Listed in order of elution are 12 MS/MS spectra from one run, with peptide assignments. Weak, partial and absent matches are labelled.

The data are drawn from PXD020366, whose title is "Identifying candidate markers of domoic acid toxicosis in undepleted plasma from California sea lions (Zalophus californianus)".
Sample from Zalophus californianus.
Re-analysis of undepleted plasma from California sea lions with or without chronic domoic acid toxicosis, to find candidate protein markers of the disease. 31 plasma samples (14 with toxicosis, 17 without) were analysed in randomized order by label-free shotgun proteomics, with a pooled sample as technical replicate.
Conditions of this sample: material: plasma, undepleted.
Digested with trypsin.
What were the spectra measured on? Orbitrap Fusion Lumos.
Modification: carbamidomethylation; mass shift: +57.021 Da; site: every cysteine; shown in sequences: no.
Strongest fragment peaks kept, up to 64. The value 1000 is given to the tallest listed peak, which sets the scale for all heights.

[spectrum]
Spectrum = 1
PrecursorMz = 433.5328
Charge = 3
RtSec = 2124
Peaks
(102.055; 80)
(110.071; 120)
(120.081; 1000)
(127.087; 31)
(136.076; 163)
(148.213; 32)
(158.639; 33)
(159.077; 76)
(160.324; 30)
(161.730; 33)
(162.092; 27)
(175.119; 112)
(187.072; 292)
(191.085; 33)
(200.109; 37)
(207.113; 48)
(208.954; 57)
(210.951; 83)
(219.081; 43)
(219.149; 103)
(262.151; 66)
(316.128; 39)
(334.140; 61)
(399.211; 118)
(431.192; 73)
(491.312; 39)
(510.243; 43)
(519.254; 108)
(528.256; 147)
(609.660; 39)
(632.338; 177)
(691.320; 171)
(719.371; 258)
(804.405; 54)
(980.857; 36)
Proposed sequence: M[+15.9949]AEFLYEHSR
Confidence in the match: almost certain
Lower-ranked matches: -
Elemental formula: C57H83N15O18S
Precursor error: +0.3 ppm
Matched intensity: 59%
Bond coverage: 7 of 9
Cleavage: one end was not made by the enzyme
Stretches of unproven order: M1-A2, E3-F4
Peak annotations:
immonium E	102.06
immonium H	110.07
immonium F	120.08
immonium Y	136.08
y1	175.12
a2	191.09
y3++	200.11
b2	219.08
y2	262.15
y3	399.21
b4-CH4SO	431.19
y4-H2O	510.24
y4	528.26
y5	691.32
y6	804.41

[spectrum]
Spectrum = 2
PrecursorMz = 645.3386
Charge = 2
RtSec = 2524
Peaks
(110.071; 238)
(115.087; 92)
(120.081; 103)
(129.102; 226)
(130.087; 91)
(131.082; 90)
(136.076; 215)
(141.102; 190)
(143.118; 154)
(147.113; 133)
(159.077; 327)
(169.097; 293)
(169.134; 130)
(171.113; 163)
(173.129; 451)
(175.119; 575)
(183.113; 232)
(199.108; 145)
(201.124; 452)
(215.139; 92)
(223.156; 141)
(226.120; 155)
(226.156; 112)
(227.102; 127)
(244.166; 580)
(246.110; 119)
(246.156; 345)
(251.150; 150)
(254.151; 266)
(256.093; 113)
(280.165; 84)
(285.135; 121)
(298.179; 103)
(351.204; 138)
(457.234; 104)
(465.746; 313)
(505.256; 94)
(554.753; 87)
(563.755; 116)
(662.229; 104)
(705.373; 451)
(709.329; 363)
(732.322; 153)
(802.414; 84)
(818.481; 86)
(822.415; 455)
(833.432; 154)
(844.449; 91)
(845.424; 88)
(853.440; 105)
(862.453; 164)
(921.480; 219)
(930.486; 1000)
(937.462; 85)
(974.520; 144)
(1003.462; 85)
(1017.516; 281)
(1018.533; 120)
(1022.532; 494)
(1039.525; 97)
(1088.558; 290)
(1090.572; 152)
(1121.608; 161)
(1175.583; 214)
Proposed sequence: ISASPQSLCAVR with an M+1 precursor
Confidence in the match: almost certain
Lower-ranked matches: -
Elemental formula: C53H93N17O18S
Matched intensity: 49%
Bond coverage: 8 of 11
Stretches of unproven order: S7-L8, C9-V11
Peak annotations:
int(SA-CO)	131.08
int(AV-CO)	143.12
int(SA)	159.08
int(AV)	171.11
a2	173.13
y1	175.12
b2-H2O	183.11
b2	201.12
int(PQ)	226.12
a3	244.17
int(SAS)	246.11
b3-H2O	254.15
y8-NH3++	457.23
y8++	465.75
y4	505.26
y6	705.37
y7	833.43
y8	930.49
y9	1017.52
y10	1088.56
y11	1175.58

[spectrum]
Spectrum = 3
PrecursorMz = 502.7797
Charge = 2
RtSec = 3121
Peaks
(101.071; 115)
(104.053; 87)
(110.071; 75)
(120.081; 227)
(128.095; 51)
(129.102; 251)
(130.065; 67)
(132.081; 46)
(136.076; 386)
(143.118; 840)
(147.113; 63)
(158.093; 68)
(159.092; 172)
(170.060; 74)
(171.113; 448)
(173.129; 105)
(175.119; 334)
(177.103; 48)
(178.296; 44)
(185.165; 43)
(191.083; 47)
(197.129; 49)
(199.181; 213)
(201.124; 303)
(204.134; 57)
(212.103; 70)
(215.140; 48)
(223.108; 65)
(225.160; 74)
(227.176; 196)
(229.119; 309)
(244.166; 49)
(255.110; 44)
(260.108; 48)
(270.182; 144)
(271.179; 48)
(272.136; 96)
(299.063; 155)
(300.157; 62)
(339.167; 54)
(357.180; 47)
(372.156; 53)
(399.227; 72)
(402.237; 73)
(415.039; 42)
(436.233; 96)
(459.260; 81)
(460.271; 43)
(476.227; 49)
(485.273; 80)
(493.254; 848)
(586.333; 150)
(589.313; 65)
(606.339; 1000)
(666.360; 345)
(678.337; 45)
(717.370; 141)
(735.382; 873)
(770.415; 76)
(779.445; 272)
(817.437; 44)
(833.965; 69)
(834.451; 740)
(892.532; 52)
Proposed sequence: GIVELGFNR
Confidence in the match: almost certain
Lower-ranked matches: -
Elemental formula: C45H73N13O13
Precursor error: -0.2 ppm
Matched intensity: 61%
Bond coverage: 6 of 8
Cleavage: one end was not made by the enzyme
Stretches of unproven order: G1-I2, F7-N8
Peak annotations:
immonium F	120.08
a2	143.12
y1-NH3	158.09
b2	171.11
y1	175.12
int(VE-CO)	201.12
int(VE)	229.12
b3	270.18
y2-NH3	272.14
int(ELG)	300.16
b4	399.23
y3	436.23
y4-NH3	476.23
y4	493.25
y5-NH3	589.31
y5	606.34
y6-H2O	717.37
y6	735.38
y7	834.45

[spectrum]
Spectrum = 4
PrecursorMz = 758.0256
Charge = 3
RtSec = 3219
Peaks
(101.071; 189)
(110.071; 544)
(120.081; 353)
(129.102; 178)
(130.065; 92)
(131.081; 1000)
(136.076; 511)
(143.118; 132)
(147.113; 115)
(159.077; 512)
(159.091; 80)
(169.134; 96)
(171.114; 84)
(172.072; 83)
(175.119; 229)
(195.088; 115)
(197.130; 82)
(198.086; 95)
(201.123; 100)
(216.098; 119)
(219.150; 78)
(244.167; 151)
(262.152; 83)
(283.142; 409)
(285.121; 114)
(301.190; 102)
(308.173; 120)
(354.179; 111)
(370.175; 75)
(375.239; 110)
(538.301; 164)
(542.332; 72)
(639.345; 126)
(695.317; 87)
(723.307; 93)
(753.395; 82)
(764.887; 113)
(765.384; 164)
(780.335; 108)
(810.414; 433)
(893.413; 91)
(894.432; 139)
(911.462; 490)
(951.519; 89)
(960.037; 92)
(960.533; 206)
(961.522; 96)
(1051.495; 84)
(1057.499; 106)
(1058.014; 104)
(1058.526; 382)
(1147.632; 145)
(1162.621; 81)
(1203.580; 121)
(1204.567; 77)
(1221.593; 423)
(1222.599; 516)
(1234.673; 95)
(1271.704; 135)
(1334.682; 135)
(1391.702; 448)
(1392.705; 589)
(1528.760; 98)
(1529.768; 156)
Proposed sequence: SAGNEADVHGIYFTGNTYLSR
Confidence in the match: almost certain
Lower-ranked matches: -
Elemental formula: C99H146N28O34
Precursor error: -0.3 ppm
Matched intensity: 73%
Bond coverage: 15 of 20
Cleavage: one end was not made by the enzyme
Stretches of unproven order: S1-A2, N4-V8
Peak annotations:
immonium H	110.07
immonium F	120.08
a2	131.08
immonium Y	136.08
int(GI-CO)	143.12
b2	159.08
int(GI)	171.11
int(GN)	172.07
y1	175.12
int(HG)	195.09
b3-H2O	198.09
int(LS)	201.12
b3	216.10
y2	262.15
int(HGI)	308.17
y3	375.24
y4	538.30
y5	639.35
y6	753.40
y13++	764.89
y13++ isotope	765.38
y7	810.41
y8-NH3	894.43
y8	911.46
b11	1051.50
y19++	1057.50
y9	1058.53
y10-H2O	1203.58
y10-NH3	1204.57
y10	1221.59
y10 isotope	1222.60
y11	1334.68
y12	1391.70
y12 isotope	1392.71
y13	1528.76
y13 isotope	1529.77

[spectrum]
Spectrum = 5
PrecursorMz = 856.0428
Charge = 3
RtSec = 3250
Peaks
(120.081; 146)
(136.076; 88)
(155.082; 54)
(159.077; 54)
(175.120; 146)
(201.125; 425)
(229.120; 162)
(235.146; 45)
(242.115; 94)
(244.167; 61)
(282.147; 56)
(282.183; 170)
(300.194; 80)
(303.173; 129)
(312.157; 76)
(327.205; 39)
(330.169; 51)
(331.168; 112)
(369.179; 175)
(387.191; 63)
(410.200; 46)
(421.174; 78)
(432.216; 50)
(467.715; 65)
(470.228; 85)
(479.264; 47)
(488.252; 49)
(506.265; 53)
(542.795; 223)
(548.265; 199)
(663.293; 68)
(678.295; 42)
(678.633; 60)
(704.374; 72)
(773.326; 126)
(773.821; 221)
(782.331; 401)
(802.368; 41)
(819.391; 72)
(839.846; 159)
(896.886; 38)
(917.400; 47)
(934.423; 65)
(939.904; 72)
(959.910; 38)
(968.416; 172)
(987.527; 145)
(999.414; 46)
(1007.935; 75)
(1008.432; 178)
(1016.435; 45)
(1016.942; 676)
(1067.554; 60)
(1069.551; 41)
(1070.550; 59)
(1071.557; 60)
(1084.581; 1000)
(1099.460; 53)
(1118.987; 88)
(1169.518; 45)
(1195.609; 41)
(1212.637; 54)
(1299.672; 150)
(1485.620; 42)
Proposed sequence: DLTGFPGSLN[+0.9840]QQEEDDRDCVNR
Confidence in the match: highly likely
Lower-ranked matches: -
Elemental formula: C103H160N32O43S
Precursor error: +1.1 ppm
Matched intensity: 57%
Bond coverage: 13 of 21
Stretches of unproven order: D1-L2, S8-L9, Q11-D15, C19-N21
Peak annotations:
immonium F	120.08
int(PG)	155.08
int(TG)	159.08
y1	175.12
a2	201.13
b2	229.12
int(PGS)	242.12
b3-H2O	312.16
b3	330.17
b4-H2O	369.18
b4	387.19
y6++	410.20
y7++	467.72
int(PGSLN[+0.9840])	470.23
y4	548.27
y5	663.29
y12-H2O++	773.33
y12-NH3++	773.82
y12++	782.33
y6-NH3	802.37
y6	819.39
y13++	839.85
y7-NH3	917.40
y7	934.42
y15++	939.90
y16-NH3++	959.91
y16++	968.42
y17-H2O++	1007.94
y17-NH3++	1008.43
y17++	1016.94
y19++	1118.99
y20++	1169.52

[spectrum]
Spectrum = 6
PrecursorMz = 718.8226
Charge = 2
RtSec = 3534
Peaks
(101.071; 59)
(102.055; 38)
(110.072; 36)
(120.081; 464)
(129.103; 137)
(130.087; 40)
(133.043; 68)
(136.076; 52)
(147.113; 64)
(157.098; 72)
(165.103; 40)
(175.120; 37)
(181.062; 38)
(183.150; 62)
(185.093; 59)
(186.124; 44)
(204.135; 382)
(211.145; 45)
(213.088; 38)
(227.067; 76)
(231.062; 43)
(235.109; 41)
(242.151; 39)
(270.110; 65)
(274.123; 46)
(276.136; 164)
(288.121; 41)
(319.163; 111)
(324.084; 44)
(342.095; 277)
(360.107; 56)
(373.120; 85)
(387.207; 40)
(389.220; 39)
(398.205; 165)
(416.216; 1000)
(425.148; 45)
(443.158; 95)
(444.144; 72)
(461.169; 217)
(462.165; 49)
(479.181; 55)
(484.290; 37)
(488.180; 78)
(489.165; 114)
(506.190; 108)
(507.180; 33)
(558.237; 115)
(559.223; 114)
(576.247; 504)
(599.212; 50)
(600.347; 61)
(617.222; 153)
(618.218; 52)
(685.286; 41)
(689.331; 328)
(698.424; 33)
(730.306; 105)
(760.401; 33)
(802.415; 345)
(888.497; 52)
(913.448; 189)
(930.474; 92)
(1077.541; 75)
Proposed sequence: EN[+0.9840]DFQLLCPDGK
Confidence in the match: almost certain
Lower-ranked matches: -
Elemental formula: C61H93N15O23S
Precursor error: +1.2 ppm
Matched intensity: 79%
Bond coverage: 9 of 11
Stretches of unproven order: E1-D3
Peak annotations:
immonium Q	101.07
a1	102.06
immonium F	120.08
y1-H2O	129.10
y1-NH3	130.09
immonium C(cam)	133.04
y1	147.11
int(PD-CO)	185.09
y2-H2O	186.12
y2	204.14
int(PD)	213.09
b2-H2O	227.07
int(N[+0.9840]D)	231.06
int(QL)	242.15
int(PDG)	270.11
int(LC)	274.12
int(FQ)	276.14
y3	319.16
b3-H2O	342.10
b3	360.11
int(CPD)	373.12
int(LLC)	387.21
int(FQL)	389.22
y4-H2O	398.21
y4	416.22
b4-H2O	489.17
int(N[+0.9840]DFQ)	506.19
y5-H2O	558.24
y5-NH3	559.22
y5	576.25
b5-H2O	617.22
y6	689.33
b6-H2O	730.31
y7	802.42
y8-NH3	913.45
y8	930.47
y9	1077.54

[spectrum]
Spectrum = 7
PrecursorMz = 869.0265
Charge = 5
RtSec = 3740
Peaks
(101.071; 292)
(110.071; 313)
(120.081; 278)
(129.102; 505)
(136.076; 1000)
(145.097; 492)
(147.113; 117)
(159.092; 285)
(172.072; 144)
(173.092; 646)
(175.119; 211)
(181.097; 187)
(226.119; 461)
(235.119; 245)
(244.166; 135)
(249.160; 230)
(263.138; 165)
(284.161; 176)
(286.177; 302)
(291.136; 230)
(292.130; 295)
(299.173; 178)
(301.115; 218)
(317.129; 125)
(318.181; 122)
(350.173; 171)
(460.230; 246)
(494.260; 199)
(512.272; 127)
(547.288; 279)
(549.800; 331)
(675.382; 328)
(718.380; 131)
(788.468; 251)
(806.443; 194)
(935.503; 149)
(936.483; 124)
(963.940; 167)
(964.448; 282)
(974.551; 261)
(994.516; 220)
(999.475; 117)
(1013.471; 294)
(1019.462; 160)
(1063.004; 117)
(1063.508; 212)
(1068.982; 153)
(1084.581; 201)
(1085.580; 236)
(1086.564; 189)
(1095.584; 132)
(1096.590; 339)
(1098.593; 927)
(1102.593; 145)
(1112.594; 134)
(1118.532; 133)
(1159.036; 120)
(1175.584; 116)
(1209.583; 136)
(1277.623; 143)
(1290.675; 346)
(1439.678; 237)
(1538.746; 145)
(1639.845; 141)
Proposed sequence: TAIYQPQPHPQPAPYGHCVTDSGVVYSVGMQWLKTQGNK with an M+1 precursor
Confidence in the match: highly likely
Lower-ranked matches: -
Elemental formula: C194H291N53O57S2
Matched intensity: 47%
Bond coverage: 11 of 38
Stretches of unproven order: T1-A2, Y4-V25, Y26-V28, G29-M30, T35-Q36, G37-N38
Peak annotations:
immonium Q	101.07
immonium H	110.07
y1-H2O	129.10
immonium Y	136.08
a2	145.10
y1	147.11
immonium W	159.09
b2	173.09
b3	286.18
int(GMQ)	317.13
y3	318.18
int(VYS)	350.17
int(PQPH)	460.23
y5	547.29
y6	675.38
y7	788.47
y8	974.55
b18-H2O++	1013.47
b19-H2O++	1063.00
b19-NH3++	1063.51
y9-H2O	1084.58
y9-NH3	1085.58
y9	1102.59
y11	1290.68
y14	1639.85

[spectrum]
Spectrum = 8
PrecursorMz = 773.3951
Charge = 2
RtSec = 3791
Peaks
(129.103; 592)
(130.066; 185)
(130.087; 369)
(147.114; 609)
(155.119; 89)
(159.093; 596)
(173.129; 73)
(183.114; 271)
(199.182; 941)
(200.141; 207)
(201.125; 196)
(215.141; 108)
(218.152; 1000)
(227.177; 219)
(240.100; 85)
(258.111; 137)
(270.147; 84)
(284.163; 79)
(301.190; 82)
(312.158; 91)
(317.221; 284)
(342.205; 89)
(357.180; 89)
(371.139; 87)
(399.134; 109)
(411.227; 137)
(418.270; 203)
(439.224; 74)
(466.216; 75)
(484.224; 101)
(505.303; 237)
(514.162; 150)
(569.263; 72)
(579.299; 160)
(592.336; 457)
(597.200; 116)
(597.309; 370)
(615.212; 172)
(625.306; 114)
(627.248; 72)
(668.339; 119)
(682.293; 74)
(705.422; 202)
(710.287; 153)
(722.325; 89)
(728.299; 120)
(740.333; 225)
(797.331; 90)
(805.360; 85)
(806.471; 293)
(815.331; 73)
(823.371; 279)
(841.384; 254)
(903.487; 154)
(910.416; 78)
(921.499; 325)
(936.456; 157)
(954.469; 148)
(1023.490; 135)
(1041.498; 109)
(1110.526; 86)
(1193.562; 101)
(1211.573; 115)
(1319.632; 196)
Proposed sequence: LLDN[-17.0265]WDTLSSTVAK
Confidence in the match: more likely than not
Lower-ranked matches: -
Peak annotations:
y1-H2O	129.10
y1-NH3	130.09
y1	147.11
immonium W	159.09
a2	199.18
y2-H2O	200.14
y2-NH3	201.13
int(TL)	215.14
y2	218.15
b2	227.18
y3	317.22
b3	342.21
int(DN[-17.0265]W)	399.13
a4	411.23
y4	418.27
b4	439.22
y5	505.30
int(DN[-17.0265]WD)	514.16
y6	592.34
a5	597.31
b5	625.31
y7	705.42
b6-H2O	722.33
b6	740.33
y8	806.47
b7-H2O	823.37
b7	841.38
y9-H2O	903.49
y9	921.50
b8-H2O	936.46
b8	954.47
b9-H2O	1023.49
b9	1041.50
b10-H2O	1110.53
b11-H2O	1211.57
y12	1319.63

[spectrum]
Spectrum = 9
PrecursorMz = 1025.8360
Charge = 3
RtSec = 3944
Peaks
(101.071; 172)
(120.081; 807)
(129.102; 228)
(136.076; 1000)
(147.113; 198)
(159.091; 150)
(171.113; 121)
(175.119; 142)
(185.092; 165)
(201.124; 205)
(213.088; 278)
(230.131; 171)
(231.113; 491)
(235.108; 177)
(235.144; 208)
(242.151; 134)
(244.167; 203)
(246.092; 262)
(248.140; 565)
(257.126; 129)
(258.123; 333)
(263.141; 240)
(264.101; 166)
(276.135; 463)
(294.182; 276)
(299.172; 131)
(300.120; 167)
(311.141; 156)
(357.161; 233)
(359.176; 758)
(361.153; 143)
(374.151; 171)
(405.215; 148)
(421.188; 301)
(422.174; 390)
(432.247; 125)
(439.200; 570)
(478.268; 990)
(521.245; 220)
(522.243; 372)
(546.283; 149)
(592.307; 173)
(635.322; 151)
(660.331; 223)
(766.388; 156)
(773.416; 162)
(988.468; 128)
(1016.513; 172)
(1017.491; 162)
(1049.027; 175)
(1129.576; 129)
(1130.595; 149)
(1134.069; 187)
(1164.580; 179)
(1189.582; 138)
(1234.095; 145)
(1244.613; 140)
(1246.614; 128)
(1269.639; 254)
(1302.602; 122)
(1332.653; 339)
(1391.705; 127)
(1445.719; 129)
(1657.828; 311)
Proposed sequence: QFYVAAQ[+0.9840]GISWNYRPEPTSLSSNPSFK
Confidence in the match: more likely than not
Lower-ranked matches: QFYVAAQGISWN[+0.9840]YRPEPTSLSSNPSFK (less likely); QFYVAAQGISWNYRPEPTSLSSNPSFK with an M+1 precursor (less likely)
Either deamidation, or the instrument picked a heavier isotope.
Peak annotations, assuming the first:
a1	101.07
immonium F	120.08
y1-H2O	129.10
immonium Y	136.08
y1	147.11
immonium W	159.09
int(VA)	171.11
int(PS)	185.09
int(IS)	201.12
int(SF)	235.11
int(YV-CO)	235.14
int(VAA)	242.15
a2	248.14
b2-H2O	258.12
int(YV)	263.14
b2	276.14
y2	294.18
int(FY)	311.14
int(YVAA)	405.22
b3-H2O	421.19
b3-NH3	422.17
b3	439.20
y4	478.27
b4-NH3	521.25
y5	592.31
y7	766.39
y20++	1134.07
y11	1164.58
y21-H2O++	1189.58
y22++	1234.10
y23++	1269.64

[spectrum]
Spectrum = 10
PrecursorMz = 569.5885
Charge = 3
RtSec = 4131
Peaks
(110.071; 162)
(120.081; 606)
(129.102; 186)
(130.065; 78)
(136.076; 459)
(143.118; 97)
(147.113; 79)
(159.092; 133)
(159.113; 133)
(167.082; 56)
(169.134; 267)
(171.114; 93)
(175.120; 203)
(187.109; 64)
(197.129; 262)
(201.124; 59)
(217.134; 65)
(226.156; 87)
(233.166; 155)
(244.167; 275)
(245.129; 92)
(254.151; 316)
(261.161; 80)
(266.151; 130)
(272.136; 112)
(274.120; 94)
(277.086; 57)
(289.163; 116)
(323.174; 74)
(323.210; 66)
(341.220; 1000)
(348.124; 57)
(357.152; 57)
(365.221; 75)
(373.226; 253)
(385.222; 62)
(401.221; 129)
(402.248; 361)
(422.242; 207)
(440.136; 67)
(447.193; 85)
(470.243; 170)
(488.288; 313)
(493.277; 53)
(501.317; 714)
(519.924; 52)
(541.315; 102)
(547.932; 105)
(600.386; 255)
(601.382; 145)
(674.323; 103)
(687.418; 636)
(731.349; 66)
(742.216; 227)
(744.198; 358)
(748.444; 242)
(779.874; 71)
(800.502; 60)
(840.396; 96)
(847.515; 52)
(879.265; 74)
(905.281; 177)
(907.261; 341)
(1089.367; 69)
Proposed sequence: M[+15.9949]PCAEDYLSVVLNR with an aluminium ion in place of three protons (+23.958 Da) (unlocalised)
Confidence in the match: highly likely
Lower-ranked matches: -
Peak annotations:
immonium Y	136.08
y1	175.12
y2-NH3	272.14
y2	289.16
y3-NH3	385.22
y3	402.25
y4	501.32
y5	600.39
y6	687.42
b6	744.20
y7	800.50
a7	879.27
b7	907.26
b9-H2O	1089.37

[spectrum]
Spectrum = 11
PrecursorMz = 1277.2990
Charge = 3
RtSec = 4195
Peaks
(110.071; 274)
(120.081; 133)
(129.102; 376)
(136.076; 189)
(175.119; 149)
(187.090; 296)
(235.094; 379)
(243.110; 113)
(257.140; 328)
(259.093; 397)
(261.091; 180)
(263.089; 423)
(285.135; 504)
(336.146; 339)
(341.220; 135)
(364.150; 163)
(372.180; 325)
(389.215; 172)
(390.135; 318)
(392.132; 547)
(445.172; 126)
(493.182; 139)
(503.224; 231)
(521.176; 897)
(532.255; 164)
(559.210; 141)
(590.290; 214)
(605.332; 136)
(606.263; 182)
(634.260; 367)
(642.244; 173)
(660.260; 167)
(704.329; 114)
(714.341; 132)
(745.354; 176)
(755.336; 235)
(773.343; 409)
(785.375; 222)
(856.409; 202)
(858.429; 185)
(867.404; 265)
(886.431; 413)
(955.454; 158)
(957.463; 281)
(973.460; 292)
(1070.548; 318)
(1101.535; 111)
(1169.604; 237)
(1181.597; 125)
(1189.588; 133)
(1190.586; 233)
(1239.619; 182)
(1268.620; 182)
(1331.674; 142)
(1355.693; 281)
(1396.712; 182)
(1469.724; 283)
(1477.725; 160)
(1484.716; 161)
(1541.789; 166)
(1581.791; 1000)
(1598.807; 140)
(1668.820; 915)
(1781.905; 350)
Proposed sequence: MMEEIIKYEALVGSHESNIRFLQEIYNSNNQK with an M+2 precursor
Confidence in the match: less likely
Lower-ranked matches: MMEEIIKYEALVGSHESN[+0.9840]IRFLQEIYNSNNQK with an M+1 precursor (less likely); MMEEIIKYEALVGSHESNIRFLQ[+0.9840]EIYNSNNQK with an M+1 precursor (less likely)
Either deamidation, or the instrument picked a heavier isotope.
Peak annotations, assuming the first:
immonium H	110.07
immonium F	120.08
y1-H2O	129.10
immonium Y	136.08
a2	235.09
b2	263.09
int(ALVG)	341.22
int(YEA)	364.15
int(EEI)	372.18
y3	389.22
int(MEE)	390.14
b3	392.13
a4	493.18
b4	521.18
y5	590.29
a5	606.26
b5	634.26
y6	704.33
y7	867.40
y20++	1189.59
b21++	1239.62

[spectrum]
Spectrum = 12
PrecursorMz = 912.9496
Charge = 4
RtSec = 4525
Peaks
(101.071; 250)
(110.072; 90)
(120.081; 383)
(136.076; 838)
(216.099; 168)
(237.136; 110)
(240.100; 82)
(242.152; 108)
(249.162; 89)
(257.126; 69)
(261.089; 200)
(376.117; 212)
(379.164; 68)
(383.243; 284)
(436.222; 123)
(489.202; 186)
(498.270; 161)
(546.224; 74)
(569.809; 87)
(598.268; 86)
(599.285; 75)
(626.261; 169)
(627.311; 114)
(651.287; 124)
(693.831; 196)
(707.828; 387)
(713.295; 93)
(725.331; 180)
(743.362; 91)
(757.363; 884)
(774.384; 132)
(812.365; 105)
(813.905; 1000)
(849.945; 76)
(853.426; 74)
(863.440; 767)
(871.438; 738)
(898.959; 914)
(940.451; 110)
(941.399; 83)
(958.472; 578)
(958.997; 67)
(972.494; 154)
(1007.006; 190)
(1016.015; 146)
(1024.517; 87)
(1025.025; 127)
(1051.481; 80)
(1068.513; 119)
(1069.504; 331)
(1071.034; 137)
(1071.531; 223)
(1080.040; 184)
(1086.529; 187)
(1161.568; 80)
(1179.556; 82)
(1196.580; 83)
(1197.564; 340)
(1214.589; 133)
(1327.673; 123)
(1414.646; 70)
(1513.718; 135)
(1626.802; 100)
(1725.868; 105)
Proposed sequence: YN[-17.0265]DLGEEHFRGLVLVAFSQYLQQSPFEDHVK
Confidence in the match: more likely than not
Lower-ranked matches: -
Peak annotations:
immonium Q	101.07
immonium H	110.07
immonium F	120.08
immonium Y	136.08
int(SQ)	216.10
int(HV)	237.14
int(LQ)	242.15
int(QQ)	257.13
b2	261.09
b3	376.12
int(SQY)	379.16
y3	383.24
y7++	436.22
b4	489.20
y4	498.27
b5	546.22
y10-NH3++	599.29
int(PFEDH)	626.26
y5	627.31
b11++	651.29
b12++	707.83
int(PFEDHV)	725.33
b13++	757.36
y6	774.38
b14++	813.91
y14++	853.43
b15++	863.44
y7	871.44
b16++	898.96
y8-H2O	940.45
y8	958.47
b17++	972.49
b18-H2O++	1007.01
b18++	1016.02
y9-H2O	1068.51
y9-NH3	1069.50
b19-H2O++	1071.03
b19-NH3++	1071.53
b19++	1080.04
y9	1086.53
b20++	1161.57
y10-H2O	1196.58
y10-NH3	1197.56
y10	1214.59
y11	1327.67
b12	1414.65
b13	1513.72
b14	1626.80
b15	1725.87